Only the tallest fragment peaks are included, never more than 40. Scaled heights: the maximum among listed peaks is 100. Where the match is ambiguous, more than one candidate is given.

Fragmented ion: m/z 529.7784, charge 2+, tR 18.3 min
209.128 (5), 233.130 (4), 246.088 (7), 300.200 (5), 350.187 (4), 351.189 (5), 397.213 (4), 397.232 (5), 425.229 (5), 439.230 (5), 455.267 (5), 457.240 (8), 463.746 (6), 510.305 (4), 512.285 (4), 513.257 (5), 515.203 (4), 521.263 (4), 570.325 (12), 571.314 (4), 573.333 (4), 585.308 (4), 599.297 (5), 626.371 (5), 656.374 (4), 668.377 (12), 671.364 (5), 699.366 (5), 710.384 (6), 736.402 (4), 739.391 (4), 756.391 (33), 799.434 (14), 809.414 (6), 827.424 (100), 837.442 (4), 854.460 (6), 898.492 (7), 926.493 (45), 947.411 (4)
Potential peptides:
1. KAGAELEGAVN [firm, 99%]
PTMs: none
Share of listed intensity explained: 66%
Bonds covered: 6 of 10
Protein: DNA-binding protein HU-beta (SAMN05444388_103121, A0A1M7DUC6)
Location: 80-90
Protein's organism: Flavobacterium johnsoniae
Observed mass: 1057.542 Da
Peptide ends: one end was not made by the enzyme
Order not fixed by the main ion series: K1-E5
Ion assignments: 350.187 [b7++], 439.230 [b5-H2O], 457.240 [b5], 463.746 [b10++], 521.263 [prec-NH3++], 570.325 [b6], 699.366 [b7], 756.391 [b8], 799.434 [a9], 809.414 [b9-H2O], 827.424 [b9], 898.492 [a10], 926.493 [b10]

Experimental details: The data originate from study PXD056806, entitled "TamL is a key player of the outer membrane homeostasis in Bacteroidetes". Source organism: Flavobacterium johnsoniae. Proteolysis: trypsin. Recorded on timsTOF Pro.